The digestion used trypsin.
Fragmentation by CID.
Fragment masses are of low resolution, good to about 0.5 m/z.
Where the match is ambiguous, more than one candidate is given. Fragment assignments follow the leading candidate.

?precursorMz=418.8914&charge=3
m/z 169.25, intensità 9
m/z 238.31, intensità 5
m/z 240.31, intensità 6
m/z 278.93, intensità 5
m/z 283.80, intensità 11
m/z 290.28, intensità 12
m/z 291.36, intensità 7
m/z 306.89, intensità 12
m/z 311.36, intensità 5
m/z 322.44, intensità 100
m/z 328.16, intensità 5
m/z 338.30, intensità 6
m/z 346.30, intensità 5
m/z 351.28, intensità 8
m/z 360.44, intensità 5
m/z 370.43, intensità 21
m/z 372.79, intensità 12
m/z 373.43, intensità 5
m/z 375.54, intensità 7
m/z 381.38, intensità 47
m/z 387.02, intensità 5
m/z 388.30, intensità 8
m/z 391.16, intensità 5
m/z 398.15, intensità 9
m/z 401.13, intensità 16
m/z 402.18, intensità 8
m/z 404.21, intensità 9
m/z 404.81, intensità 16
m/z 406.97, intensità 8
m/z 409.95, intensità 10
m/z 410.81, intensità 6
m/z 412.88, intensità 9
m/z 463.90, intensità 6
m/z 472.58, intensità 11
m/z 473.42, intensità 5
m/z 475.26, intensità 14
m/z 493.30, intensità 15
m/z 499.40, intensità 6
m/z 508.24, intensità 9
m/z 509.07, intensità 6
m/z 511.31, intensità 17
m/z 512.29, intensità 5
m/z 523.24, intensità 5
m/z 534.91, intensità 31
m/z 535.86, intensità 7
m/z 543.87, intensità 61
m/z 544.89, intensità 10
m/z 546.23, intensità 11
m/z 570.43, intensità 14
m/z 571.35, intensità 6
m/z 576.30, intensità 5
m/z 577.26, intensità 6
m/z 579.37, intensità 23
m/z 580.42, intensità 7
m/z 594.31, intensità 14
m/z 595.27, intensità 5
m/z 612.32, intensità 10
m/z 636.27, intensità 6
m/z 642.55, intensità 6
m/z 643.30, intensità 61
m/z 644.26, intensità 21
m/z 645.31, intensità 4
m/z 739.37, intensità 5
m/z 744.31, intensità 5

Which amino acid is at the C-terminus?
The residue is arginine (R).

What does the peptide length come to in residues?
Its length is 12 residues.

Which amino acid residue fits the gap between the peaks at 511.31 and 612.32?
They sit 101.01 apart, and that matches threonine (T) (residue mass 101.05).

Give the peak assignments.
338.30 (y2) | 475.26 (y3) | 546.23 (y4) | 643.30 (y5) | 322.44 (y5(2+)) | 744.31 (y6) | 372.79 (y6(2+)) | 508.24 (y9(2+)) | 543.87 (y10(2+)) | 579.37 (y11(2+)) | 398.15 (b5) | 511.31 (b6) | 612.32 (b7) | 306.89 (b7(2+)) | 534.91 (y10-H2O(2+)) | 570.43 (y11-H2O(2+)) | 493.30 (b6-H2O) | 594.31 (b7-H2O) | 412.88 (precursor-H2O(3+)) | 512.29 (b6 M+1) | 595.27 (b7-H2O M+1) | 644.26 (y5 M+1)

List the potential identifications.
PAAASLTPAHYR
Match confidence: confident